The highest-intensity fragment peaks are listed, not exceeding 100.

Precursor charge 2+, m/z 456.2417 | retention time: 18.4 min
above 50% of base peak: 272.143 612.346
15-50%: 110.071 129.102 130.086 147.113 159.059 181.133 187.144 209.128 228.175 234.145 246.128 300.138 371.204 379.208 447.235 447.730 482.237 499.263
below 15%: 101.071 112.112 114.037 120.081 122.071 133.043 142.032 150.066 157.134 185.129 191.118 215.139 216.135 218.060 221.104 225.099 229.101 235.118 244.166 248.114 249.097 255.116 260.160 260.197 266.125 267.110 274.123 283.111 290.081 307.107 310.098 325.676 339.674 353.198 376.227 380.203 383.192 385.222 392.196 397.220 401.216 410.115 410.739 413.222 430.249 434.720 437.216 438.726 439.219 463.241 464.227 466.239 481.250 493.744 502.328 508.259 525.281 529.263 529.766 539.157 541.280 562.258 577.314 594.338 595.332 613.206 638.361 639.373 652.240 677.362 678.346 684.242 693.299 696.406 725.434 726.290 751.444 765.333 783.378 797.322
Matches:
  [Delta:H(2)C(2)]-C[Carbamidomethyl]LLQHSK - 85%
  anything else - 15%
Modified residues: an acetaldehyde adduct on the N-terminus and carbamidomethylation on C1; Calculated mass: 910.4695 Da; Error: -0.7 ppm; Backbone bonds with an ion: 6 of 6; Measured neutral mass: 910.469 Da; Order not fixed by the main ion series: none
Fragment ions:
  101.071 imm. Q
  110.071 imm. H
  129.102 y1-H2O
  130.086 y1-NH3
  133.043 imm. C(cam)
  147.113 y1
  159.059 a1
  216.135 y2-H2O
  225.099 int HS
  234.145 y2
  266.125 int QH
  272.143 a2
  300.138 b2
  339.674 b5++
  353.198 y3-H2O
  371.204 y3
  379.208 int LQH
  383.192 b6++
  413.222 b3
  447.235 prec-H2O++
  447.730 prec-NH3++
  466.239 int LQHS
  481.250 y4-H2O
  482.237 y4-NH3
  499.263 y4
  541.280 b4
  594.338 y5-H2O
  612.346 y5
  678.346 b5
  725.434 y6

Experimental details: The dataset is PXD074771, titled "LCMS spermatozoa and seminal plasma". Sample: Equus caballus. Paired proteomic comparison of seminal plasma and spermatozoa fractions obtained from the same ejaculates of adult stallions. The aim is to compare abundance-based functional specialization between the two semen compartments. The sample: material: seminal plasma. Protease used: trypsin. Spectra were recorded on Q Exactive HF using HCD fragmentation.